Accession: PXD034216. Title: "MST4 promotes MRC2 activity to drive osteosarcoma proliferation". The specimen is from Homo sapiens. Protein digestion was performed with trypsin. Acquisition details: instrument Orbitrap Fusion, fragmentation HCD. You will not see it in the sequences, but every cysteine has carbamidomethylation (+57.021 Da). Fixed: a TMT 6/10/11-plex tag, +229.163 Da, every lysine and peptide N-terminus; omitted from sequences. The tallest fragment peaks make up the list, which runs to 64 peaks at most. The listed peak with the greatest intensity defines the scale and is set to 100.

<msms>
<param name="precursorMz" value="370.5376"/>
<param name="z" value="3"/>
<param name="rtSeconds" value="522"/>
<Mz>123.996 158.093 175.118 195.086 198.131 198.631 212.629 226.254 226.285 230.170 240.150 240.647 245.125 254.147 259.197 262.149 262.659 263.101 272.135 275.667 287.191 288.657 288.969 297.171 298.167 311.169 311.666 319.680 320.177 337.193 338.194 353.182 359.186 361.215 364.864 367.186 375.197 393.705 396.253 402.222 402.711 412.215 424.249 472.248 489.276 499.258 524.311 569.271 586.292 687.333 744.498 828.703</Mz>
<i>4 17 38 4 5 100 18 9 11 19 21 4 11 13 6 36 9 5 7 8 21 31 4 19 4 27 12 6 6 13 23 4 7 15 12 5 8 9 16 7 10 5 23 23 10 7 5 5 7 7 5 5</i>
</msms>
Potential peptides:
1. GHT(-h2o)NQVSR [90%]
Formula: C43[13C]4H77N16[15N]O14
Calculated monoisotopic mass: 1108.5940 Da
Mass error: -2.8 ppm
Intensity explained: 46%
Bond coverage: 7 of 7
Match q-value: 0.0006
From protein: WD repeat-containing protein 1 (WDR1, O75083)
Neutral mass: 1108.591 Da
Order not fixed by the main ion series: none
Peak annotations:
* 175.118 = y1
* 262.149 = y2
* 311.169 = b4++
* 472.248 = y4-NH3
* 424.249 = b2
* 287.191 = b1
* 230.170 = intact tag
* 212.629 = b2++
* 158.093 = y1-NH3
* 396.253 = a2
* 361.215 = y3
* 254.147 = b3++
* 364.864 = precursor-NH3+++
* 245.125 = y2-NH3
* 489.276 = y4
* 375.197 = b5++
* 586.292 = y5-NH3
* 259.197 = a1
* 412.215 = y7++